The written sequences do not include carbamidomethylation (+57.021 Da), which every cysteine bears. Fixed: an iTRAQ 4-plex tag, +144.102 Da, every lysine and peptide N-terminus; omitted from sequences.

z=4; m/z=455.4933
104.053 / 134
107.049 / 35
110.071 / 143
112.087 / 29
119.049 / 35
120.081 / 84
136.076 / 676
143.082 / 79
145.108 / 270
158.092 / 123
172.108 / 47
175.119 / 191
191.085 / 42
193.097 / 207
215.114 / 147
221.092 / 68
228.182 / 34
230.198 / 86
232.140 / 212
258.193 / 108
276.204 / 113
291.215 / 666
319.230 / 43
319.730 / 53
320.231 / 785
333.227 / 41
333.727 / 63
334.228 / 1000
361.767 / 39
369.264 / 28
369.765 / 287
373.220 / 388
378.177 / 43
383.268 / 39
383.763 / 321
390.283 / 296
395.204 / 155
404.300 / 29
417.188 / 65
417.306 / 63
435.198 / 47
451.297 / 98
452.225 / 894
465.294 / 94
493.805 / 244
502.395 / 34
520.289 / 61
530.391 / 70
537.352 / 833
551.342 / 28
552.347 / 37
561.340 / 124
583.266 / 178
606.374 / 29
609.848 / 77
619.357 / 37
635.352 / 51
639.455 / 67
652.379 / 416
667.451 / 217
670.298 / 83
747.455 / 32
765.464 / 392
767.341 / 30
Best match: KIHVYGYSMGYGR - firm
Mods: only the fixed ones | Molecular formula: C78[13C]6H127N21[15N]2O20S | Explained intensity: 51% | Backbone bonds with an ion: 12 of 12 | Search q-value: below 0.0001 | Protein: 14 kDa phosphohistidine phosphatase (Phpt1, Q9DAK9) | Protein positions: 86-98 | Organism: Mus musculus | Observed mass: 1817.944 Da
Fragment annotation:
104.053 / 134 immonium M
107.049 / 35 ?
110.071 / 143 immonium H
112.087 / 29 immonium R-NH3
119.049 / 35 ?
120.081 / 84 ?
136.076 / 676 immonium Y
143.082 / 79 ?
145.108 / 270 cleaved tag
158.092 / 123 y1-NH3
172.108 / 47 ?
175.119 / 191 y1
191.085 / 42 ?
193.097 / 207 int YG-CO
215.114 / 147 y2-NH3
221.092 / 68 int YG
228.182 / 34 ?
230.198 / 86 ?
232.140 / 212 y2
258.193 / 108 ?
276.204 / 113 ?
291.215 / 666 ?
319.230 / 43 ?
319.730 / 53 ?
320.231 / 785 ?
333.227 / 41 ?
333.727 / 63 ?
334.228 / 1000 b3++
361.767 / 39 ?
369.264 / 28 ?
369.765 / 287 ?
373.220 / 388 ?
378.177 / 43 y3-NH3
383.268 / 39 ?
383.763 / 321 b4++
390.283 / 296 ?
395.204 / 155 y3
404.300 / 29 ?
417.188 / 65 y7++
417.306 / 63 b1
435.198 / 47 y4-NH3
451.297 / 98 ?
452.225 / 894 y4
465.294 / 94 b5++
493.805 / 244 b6++
502.395 / 34 a2
520.289 / 61 ?
530.391 / 70 b2
537.352 / 833 ?
551.342 / 28 ?
552.347 / 37 ?
561.340 / 124 ?
583.266 / 178 y5
606.374 / 29 ?
609.848 / 77 b8-H2O++
619.357 / 37 ?
635.352 / 51 ?
639.455 / 67 a3
652.379 / 416 ?
667.451 / 217 b3
670.298 / 83 y6
747.455 / 32 ?
765.464 / 392 ?
767.341 / 30 ?

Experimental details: Source organism: Mus musculus. Sample conditions: material: sperm; itraq mix: Cmtm4 knockout and wild type. Enzyme: trypsin. Spectra from Q Exactive.